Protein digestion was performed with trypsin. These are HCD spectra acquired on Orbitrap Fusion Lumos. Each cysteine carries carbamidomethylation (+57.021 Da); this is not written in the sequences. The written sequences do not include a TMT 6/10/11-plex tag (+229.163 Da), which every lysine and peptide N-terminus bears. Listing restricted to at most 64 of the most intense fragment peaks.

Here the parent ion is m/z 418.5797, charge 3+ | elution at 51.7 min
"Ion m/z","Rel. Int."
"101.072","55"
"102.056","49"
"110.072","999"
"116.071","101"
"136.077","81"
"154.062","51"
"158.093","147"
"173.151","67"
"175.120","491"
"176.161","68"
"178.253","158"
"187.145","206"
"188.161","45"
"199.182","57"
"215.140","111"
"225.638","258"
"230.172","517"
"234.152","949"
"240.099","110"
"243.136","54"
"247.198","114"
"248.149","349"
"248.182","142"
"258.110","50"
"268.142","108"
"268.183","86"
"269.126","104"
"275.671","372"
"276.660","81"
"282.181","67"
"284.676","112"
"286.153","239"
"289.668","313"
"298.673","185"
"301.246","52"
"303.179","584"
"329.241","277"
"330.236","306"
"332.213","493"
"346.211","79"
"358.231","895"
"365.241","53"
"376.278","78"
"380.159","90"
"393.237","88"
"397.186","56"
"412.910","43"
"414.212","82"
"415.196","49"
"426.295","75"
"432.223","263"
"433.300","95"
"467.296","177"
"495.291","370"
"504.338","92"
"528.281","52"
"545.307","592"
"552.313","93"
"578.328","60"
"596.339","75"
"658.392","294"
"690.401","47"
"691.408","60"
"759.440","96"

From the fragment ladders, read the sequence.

For precursor m/z 418.5797 and charge 3+: neutral mass 1252.717 Da.

From the C-terminus, the y series, with water plus one proton (19.018) as its origin:
y1 175.120: +156.102 = R
y2 303.179: +128.059 = Q
y3 432.223: +129.044 = E
y4 545.307: +113.084 = L/I
y5 658.392: +113.085 = L/I
y6 759.440: +101.048 = T
Subtracting the last y ion from MH+: 494.28 = a gap, perhaps H + Q, after taking off the terminal +229.16

b ions read from the N-terminal end; the starting point is a proton (1.007):
b1 358.231: +357.224 = Q with the terminal +229.16
b2 495.291: +137.060 = H
b3 596.339: +101.048 = T

Calculated mass 1252.709 Da; matched peptide QHTLLEQR. Caveat: nothing in these steps tells L from I.

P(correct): 99%
Interpreted peaks: [(175.120, "y1"), (303.179, "y2"), (432.223, "y3"), (545.307, "y4"), (658.392, "y5"), (759.440, "y6"), (358.231, "b1"), (495.291, "b2"), (248.149, "b2^2+"), (596.339, "b3"), (298.673, "b3^2+"), (158.093, "y1-NH3"), (286.153, "y2-NH3"), (414.212, "y3-H2O"), (415.196, "y3-NH3"), (528.281, "y4-NH3"), (578.328, "b3-H2O"), (289.668, "b3-H2O^2+"), (691.408, "b4-H2O"), (346.211, "b4-H2O^2+"), (330.236, "a1"), (467.296, "a2"), (187.145, "internal TL-CO"), (215.140, "internal TL"), (240.099, "internal EQ-H2O"), (243.136, "internal LE"), (258.110, "internal EQ"), (101.072, "immonium Q"), (102.056, "immonium E"), (110.072, "immonium H"), (230.172, "tag ion")]